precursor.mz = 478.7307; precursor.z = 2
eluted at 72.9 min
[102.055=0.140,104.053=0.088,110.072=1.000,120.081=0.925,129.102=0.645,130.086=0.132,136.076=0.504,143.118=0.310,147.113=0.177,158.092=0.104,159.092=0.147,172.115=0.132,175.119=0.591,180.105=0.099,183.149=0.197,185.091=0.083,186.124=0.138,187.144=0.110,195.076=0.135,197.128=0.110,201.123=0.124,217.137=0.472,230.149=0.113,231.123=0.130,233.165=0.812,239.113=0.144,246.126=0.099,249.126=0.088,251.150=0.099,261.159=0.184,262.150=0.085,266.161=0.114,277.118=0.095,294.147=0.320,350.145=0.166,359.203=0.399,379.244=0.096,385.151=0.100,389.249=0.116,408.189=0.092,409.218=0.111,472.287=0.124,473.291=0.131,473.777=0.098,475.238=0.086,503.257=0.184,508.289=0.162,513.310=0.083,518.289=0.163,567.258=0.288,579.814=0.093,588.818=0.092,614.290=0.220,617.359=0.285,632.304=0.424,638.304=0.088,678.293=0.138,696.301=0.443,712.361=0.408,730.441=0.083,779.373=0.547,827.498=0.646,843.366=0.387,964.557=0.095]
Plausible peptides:
1. IFESWM(ox)K, almost certain
Modified residues: oxidation on M6
Precursor error: -0.5 ppm
Bonds covered: 5 of 6
Protein: H-2 class II histocompatibility antigen gamma chain (Cd74, P04441)
Residues: 162-168
Organism: Mus musculus
Observed mass: 955.447 Da
Order not shown by the fragments: S4-W5
Peak labels: immonium F (120.081); a2 (233.165); y1-H2O (129.102); y6-CH4SO (779.373); y5 (696.301); y5-CH4SO (632.304); y6 (843.366); y2 (294.147); y4 (567.258); y4-CH4SO (503.257); b2 (261.159); y1 (147.113); immonium W (159.092); immonium E (102.055); y5-H2O (678.293); y1-NH3 (130.086); y2-CH4SO (230.149); y2-NH3 (277.118); immonium M (104.053)
Apparently also in the isolation window: KHLEINPDHPIVETLR, charge 4, m/z 478.52; its peaks: y1 (175.119); b2 (266.161); b3 (379.244); y3 (389.249); b4 (508.289); y4 (518.289); y5 (617.359); y6 (730.441); y7 (827.498); y8 (964.557)

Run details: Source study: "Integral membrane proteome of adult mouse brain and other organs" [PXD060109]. The sample analysed here came from Mus musculus. Recorded for this sample: genotype: wild type; material: spleen; extract: integral membrane fraction (carbonate-extracted); time: adult. Digestion of the proteins employed trypsin.